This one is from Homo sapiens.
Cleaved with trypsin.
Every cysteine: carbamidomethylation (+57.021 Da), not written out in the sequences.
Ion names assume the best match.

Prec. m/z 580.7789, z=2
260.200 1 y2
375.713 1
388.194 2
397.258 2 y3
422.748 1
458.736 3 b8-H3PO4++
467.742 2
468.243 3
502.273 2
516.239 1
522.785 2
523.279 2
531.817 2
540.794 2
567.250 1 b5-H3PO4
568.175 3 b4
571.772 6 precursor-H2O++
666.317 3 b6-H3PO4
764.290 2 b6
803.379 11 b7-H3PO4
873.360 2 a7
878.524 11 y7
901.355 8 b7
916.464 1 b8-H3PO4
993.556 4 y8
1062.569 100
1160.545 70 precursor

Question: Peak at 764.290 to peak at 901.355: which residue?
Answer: Taking the difference yields 137.065, in agreement with histidine (H), residue mass 137.059.

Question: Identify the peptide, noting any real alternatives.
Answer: S(ph)DERPVHIK
Posterior probability: 99%
Close rivals: n/a

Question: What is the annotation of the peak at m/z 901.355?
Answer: You are looking at b7 at m/z 901.355, which corresponds to the first 7 residues (SDERPVH), charge 1+.

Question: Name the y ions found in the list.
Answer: y2, y3, y7 and y8.